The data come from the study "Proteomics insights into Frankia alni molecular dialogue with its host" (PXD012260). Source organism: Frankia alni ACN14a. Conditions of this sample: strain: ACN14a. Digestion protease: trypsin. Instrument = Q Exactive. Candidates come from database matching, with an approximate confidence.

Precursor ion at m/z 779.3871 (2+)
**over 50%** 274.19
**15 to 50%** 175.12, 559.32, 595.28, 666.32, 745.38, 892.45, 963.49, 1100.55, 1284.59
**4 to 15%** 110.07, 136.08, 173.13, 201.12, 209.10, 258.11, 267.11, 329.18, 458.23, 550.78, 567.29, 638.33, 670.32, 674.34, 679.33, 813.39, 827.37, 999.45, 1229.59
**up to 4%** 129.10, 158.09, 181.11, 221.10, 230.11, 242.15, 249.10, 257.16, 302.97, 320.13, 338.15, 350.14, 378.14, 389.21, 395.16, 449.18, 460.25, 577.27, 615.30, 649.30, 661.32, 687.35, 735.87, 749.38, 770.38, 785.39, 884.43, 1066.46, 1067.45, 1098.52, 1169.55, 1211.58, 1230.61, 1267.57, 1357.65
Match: SLQEHAFADVADVR [99%]
Mods: none; Calculated monoisotopic mass: 1556.7583 Da; Mass error: +0.9 ppm; Species: Frankia alni; Termini: one end was not made by the enzyme
Fragment annotation: H immonium = 110.07 | y1-NH3 = 158.09 | a2 = 173.13 | y1 = 175.12 | int(HA-CO) = 181.11 | b2 = 201.12 | int(HA) = 209.10 | int(QE-CO) = 230.11 | int(LQ) = 242.15 | int(EH-H2O) = 249.10 | y2-NH3 = 257.16 | int(QE) = 258.11 | int(EH) = 267.11 | y2 = 274.19 | int(EHA-H2O) = 320.13 | b3 = 329.18 | int(EHA) = 338.15 | y3 = 389.21 | int(QEH) = 395.16 | b4 = 458.23 | y4 = 460.25 | y10²⁺ = 550.78 | y5 = 559.32 | a5 = 567.29 | b5-H2O = 577.27 | b5 = 595.28 | y11²⁺ = 615.30 | a6 = 638.33 | b6-NH3 = 649.30 | b6 = 666.32 | y12-H2O²⁺ = 670.32 | y6 = 674.34 | y12²⁺ = 679.33 | y13²⁺ = 735.87 | y7 = 745.38 | parent-H2O²⁺ = 770.38 | b7 = 813.39 | b8 = 884.43 | y8 = 892.45 | y9 = 963.49 | b9 = 999.45 | b10 = 1098.52 | y10 = 1100.55 | b11 = 1169.55 | y11-H2O = 1211.58 | y11 = 1229.59 | b12 = 1284.59 | y12 = 1357.65